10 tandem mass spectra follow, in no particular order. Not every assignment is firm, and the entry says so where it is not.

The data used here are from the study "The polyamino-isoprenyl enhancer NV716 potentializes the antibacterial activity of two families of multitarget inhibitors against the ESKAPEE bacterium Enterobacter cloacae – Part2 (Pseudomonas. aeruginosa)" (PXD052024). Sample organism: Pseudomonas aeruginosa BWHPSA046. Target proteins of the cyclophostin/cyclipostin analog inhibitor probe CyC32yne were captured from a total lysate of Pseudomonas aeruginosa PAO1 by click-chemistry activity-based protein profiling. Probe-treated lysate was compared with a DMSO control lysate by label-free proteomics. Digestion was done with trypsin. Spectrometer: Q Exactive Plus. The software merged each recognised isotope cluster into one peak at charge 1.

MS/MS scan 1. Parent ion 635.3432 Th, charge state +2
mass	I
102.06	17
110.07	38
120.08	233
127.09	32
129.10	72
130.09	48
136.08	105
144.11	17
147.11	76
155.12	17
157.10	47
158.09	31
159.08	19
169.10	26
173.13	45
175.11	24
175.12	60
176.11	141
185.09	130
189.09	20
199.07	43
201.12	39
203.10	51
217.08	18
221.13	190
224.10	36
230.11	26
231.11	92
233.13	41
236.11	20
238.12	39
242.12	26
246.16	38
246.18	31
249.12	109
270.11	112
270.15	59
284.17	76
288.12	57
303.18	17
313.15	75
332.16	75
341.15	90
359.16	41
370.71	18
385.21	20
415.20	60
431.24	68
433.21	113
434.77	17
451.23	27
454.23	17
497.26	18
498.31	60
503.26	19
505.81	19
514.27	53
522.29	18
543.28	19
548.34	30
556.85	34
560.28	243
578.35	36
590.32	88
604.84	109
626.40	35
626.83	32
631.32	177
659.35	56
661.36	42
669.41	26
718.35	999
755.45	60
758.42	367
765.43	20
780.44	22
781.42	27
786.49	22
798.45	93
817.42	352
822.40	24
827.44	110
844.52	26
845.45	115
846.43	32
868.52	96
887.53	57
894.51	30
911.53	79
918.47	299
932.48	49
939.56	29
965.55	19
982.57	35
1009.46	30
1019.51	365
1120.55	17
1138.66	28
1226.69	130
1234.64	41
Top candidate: ESAALEK(carb)TLHK [40%]; else other [60%]
Measured neutral mass: 1268.672 Da
Labelled peaks: 102.06 a_1; 110.07 immonium H; 129.10 y_1-H2O; 130.09 y_1-NH3; 147.11 y_1; 189.09 a_2; 199.07 b_2-H2O; 217.08 b_2; 270.11 b_3-H2O; 284.17 y_2; 288.12 b_3; 341.15 b_4-H2O; 359.16 b_4; 454.23 b_5-H2O; 498.31 y_4; 626.83 precursor-NH3++; 669.41 y_5; 780.44 y_6-H2O; 781.42 y_6-NH3; 798.45 y_6; 894.51 y_7-NH3; 911.53 y_7; 965.55 y_8-NH3; 982.57 y_8

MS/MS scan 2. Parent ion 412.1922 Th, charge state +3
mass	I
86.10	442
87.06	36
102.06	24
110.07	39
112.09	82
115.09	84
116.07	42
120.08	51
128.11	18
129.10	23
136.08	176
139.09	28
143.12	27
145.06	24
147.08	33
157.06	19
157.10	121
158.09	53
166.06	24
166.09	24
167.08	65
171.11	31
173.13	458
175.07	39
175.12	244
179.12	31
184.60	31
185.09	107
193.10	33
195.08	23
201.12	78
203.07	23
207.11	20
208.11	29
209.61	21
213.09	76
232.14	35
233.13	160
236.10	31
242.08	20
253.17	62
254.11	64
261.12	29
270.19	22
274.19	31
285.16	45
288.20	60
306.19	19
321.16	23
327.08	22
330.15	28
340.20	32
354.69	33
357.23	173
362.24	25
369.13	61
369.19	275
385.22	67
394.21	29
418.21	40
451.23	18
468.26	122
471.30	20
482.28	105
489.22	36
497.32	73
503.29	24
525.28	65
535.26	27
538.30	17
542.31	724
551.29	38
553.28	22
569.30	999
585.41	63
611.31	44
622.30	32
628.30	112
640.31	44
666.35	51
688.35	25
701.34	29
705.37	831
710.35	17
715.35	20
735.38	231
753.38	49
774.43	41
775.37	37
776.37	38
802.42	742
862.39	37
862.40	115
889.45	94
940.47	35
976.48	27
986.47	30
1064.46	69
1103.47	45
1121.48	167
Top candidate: LGSDSFC(cam)H(cam)VR [75%]; else other [25%]
Measured neutral mass: 1233.555 Da
Labelled peaks: 86.10 immonium L/I; 110.07 immonium H; 112.09 immonium R-NH3; 120.08 immonium F; 143.12 a_2; 158.09 y_1-NH3; 171.11 b_2; 175.12 y_1; 274.19 y_2; 468.26 y_3; 489.22 y_7++; 628.30 y_4; 775.37 y_5; 862.40 y_6; 1064.46 y_8; 1103.47 y_9-H2O; 1121.48 y_9

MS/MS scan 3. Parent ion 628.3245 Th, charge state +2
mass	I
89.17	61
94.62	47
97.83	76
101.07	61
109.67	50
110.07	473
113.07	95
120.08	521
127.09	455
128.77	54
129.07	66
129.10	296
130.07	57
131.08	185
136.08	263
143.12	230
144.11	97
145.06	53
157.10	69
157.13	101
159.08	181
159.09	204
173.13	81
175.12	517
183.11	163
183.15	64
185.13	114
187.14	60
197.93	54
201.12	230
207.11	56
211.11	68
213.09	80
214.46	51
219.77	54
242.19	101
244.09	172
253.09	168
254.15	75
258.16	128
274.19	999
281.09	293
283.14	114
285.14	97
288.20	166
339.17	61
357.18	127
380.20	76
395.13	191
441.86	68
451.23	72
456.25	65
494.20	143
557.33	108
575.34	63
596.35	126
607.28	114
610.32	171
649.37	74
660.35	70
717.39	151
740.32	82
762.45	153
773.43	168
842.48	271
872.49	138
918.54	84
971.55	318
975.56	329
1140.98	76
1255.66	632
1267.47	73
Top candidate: (fo)-DHGGVIFLDVR [85%]; else other [15%]
Chemical formula: C56H86N16O17
Mass error: -1.0 ppm
Measured neutral mass: 1254.634 Da
Order not fixed by the main ion series: D1-H2, F7-D9
Labelled peaks: 110.07 immonium H; 120.08 immonium F; 175.12 y_1; 253.09 a_2; 274.19 y_2; 281.09 b_2; 395.13 b_4; 494.20 b_5; 607.28 b_6; 649.37 y_5; 762.45 y_6; 918.54 y_8; 975.56 y_9

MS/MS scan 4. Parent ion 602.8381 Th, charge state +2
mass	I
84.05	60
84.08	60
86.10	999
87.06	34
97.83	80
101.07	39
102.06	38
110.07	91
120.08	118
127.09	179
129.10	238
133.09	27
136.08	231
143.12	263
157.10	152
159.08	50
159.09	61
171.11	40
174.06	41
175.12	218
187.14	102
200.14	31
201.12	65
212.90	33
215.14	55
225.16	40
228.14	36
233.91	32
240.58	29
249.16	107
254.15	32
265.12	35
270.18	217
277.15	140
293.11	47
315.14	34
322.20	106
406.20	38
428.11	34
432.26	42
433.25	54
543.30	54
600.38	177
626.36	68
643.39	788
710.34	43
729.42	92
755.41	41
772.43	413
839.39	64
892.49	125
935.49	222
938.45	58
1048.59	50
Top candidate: GVLYEPLK(carb)SR [85%]; else other [15%]
Chemical formula: C54H89N15O16
Mass error: +0.4 ppm
Measured neutral mass: 1203.662 Da
Order not fixed by the main ion series: G1-V2, P6-L7, K8-S9
Labelled peaks: 84.05 immonium E-H2O; 86.10 immonium L/I; 102.06 immonium E; 129.10 a_2; 136.08 immonium Y; 157.10 b_2; 175.12 y_1; 249.16 int. LY-CO; 265.12 int. YE-CO; 270.18 b_3; 277.15 int. LY; 293.11 int. YE; 322.20 y_5++; 406.20 int. LYE; 433.25 b_4; 626.36 y_5-NH3; 643.39 y_5; 755.41 y_6-NH3; 772.43 b_7; 935.49 y_7; 1048.59 y_8

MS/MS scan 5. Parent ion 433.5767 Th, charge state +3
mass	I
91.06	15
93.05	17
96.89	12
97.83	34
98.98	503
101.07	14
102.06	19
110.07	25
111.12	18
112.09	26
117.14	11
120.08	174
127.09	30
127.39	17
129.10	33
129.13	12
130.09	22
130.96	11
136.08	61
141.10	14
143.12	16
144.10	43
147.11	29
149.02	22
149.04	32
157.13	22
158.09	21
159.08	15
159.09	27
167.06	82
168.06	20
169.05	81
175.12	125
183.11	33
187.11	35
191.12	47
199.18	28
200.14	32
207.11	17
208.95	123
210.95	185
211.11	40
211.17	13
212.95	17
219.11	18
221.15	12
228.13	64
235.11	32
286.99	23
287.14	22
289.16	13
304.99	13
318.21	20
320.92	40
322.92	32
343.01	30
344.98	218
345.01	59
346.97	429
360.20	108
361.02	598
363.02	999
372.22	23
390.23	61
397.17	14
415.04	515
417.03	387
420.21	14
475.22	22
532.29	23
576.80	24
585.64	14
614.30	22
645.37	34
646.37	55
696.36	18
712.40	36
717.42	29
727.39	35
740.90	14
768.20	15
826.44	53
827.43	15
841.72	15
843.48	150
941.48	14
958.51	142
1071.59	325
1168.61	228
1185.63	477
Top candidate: INLDVIRN(deam)GQR [98%]
Chemical formula: C54H95N19O18
Mass error: -1.5 ppm
Measured neutral mass: 1297.708 Da
Order not fixed by the main ion series: V5-R7, G9-Q10
Labelled peaks: 101.07 immonium Q; 112.09 immonium R-NH3; 158.09 y_1-NH3; 175.12 y_1; 200.14 a_2; 211.11 b_2-NH3; 228.13 b_2; 360.20 y_3; 475.22 y_4; 614.30 y_5-NH3; 843.48 y_7; 941.48 y_8-NH3; 958.51 y_8; 1071.59 y_9; 1168.61 y_10-NH3; 1185.63 y_10

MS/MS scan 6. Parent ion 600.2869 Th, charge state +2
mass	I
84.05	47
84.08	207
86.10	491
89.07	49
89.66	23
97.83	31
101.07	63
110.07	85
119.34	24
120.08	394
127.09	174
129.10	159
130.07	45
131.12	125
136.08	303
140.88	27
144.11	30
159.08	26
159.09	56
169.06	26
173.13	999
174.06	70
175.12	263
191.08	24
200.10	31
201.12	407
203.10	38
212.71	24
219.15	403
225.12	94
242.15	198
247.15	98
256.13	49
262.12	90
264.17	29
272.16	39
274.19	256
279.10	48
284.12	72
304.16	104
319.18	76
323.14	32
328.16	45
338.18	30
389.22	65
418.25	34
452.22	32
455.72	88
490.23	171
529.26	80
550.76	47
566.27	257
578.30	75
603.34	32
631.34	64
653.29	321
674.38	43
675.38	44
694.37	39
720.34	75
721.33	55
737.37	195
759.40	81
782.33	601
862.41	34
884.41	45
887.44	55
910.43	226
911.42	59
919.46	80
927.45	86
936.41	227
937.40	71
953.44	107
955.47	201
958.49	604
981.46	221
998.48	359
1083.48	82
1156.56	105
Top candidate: VFK(carb)EYGEER [90%]
Chemical formula: C53H78N14O18
Mass error: -2.2 ppm
Measured neutral mass: 1198.559 Da
Order not fixed by the main ion series: G6-E7
Labelled peaks: 84.05 immonium E-H2O; 120.08 immonium F; 136.08 immonium Y; 175.12 y_1; 219.15 a_2; 247.15 b_2; 304.16 y_2; 418.25 b_3; 490.23 y_4; 550.76 y_8++; 653.29 y_5; 782.33 y_6; 936.41 y_7-NH3; 953.44 y_7; 1083.48 y_8-NH3

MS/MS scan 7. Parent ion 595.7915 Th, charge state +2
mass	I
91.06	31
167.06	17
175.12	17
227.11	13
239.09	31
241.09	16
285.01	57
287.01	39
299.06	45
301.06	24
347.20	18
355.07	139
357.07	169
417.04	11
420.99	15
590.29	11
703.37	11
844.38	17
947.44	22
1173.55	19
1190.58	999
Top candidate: SRDEINEATR [90%]
Chemical formula: C46H79N17O20
Mass error: -0.2 ppm
Measured neutral mass: 1189.568 Da
Order not fixed by the main ion series: S1-R2, D3-E4, N6-E7, A8-T9
Labelled peaks: 175.12 y_1; 227.11 b_2-NH3; 347.20 y_3; 590.29 y_5; 703.37 y_6; 844.38 b_7; 947.44 y_8; 1190.58 precursor

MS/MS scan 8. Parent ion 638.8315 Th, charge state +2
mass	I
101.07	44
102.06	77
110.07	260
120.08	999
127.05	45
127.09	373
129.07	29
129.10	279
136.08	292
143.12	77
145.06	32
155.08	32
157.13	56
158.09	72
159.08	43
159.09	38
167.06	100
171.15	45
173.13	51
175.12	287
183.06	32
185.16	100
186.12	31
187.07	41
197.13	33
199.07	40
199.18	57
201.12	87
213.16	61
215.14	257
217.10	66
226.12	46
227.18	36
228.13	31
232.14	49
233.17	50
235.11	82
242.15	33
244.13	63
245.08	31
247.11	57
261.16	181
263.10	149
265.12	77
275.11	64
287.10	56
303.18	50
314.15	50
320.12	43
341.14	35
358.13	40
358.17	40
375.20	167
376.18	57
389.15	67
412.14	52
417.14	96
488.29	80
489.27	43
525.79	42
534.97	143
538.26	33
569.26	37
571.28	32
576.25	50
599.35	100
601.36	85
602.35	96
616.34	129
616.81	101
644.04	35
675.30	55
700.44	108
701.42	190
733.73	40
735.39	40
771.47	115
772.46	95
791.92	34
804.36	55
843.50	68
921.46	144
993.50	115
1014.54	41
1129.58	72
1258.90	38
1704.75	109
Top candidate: FDGNAAVLLN(deam)NK [85%]; else other [15%]
Chemical formula: C56H89N15O19
Mass error: +2.0 ppm
Measured neutral mass: 1275.648 Da
Order not fixed by the main ion series: N11-K12
Labelled peaks: 120.08 immonium F; 129.10 y_1-H2O; 235.11 a_2; 242.15 int. AAV; 244.13 y_2-NH3; 261.16 y_2; 263.10 b_2; 287.10 int. DGN; 314.15 int. GNAA; 320.12 b_3; 358.17 y_3-H2O; 376.18 y_3; 417.14 b_4-NH3; 489.27 y_4; 576.25 b_6; 602.35 y_5; 675.30 b_7; 701.42 y_6; 772.46 y_7; 843.50 y_8; 1129.58 y_11

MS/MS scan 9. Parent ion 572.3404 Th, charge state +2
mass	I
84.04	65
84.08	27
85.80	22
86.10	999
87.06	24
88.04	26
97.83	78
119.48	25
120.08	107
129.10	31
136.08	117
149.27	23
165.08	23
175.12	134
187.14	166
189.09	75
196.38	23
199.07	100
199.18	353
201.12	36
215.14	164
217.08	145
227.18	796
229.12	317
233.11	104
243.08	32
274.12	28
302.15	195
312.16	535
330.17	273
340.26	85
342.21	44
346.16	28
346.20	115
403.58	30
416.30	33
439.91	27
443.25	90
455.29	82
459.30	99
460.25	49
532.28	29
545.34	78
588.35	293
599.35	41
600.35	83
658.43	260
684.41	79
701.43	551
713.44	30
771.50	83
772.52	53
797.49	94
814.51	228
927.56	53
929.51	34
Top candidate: DTLLLELK(carb)R [90%]
Chemical formula: C50H90N14O16
Mass error: +0.3 ppm
Measured neutral mass: 1142.666 Da
Order not fixed by the main ion series: D1-T2, L7-K8
Labelled peaks: 84.04 immonium E-H2O; 86.10 immonium L/I; 88.04 a_1; 175.12 y_1; 187.14 int. TL-CO; 189.09 a_2; 199.07 b_2-H2O; 199.18 int. LL-CO; 215.14 int. TL; 217.08 b_2; 227.18 int. LL; 312.16 b_3-H2O; 330.17 b_3; 340.26 int. LLL; 443.25 b_4; 459.30 y_3; 588.35 y_4; 684.41 y_5-NH3; 701.43 y_5; 797.49 y_6-NH3; 814.51 y_6

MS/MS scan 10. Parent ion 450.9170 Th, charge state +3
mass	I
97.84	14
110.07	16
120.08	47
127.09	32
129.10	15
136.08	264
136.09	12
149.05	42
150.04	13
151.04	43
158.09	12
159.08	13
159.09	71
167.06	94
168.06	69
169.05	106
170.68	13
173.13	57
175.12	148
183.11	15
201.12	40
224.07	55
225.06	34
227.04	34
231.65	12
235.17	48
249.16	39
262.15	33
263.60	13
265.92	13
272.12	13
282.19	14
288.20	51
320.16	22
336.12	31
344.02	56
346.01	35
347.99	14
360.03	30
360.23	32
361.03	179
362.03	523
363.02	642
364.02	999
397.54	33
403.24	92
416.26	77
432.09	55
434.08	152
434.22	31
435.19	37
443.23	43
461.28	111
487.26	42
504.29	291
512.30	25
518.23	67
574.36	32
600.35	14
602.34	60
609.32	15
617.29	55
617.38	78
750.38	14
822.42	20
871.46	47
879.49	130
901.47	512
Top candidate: VTVDGYVITGK(carb)R [90%]
Chemical formula: C59H99N17O19
Mass error: -0.8 ppm
Measured neutral mass: 1349.729 Da
Order not fixed by the main ion series: V1-T2, V3-G5, Y6-V7, G10-K11
Labelled peaks: 136.08 immonium Y; 158.09 y_1-NH3; 173.13 a_2; 175.12 y_1; 183.11 b_2-H2O; 201.12 b_2; 272.12 int. VDG; 320.16 int. GYV; 336.12 int. DGY; 403.24 y_3; 435.19 int. VDGY; 487.26 y_4-NH3; 504.29 y_4; 600.35 y_5-NH3; 617.29 b_6-H2O; 617.38 y_5; 879.49 y_7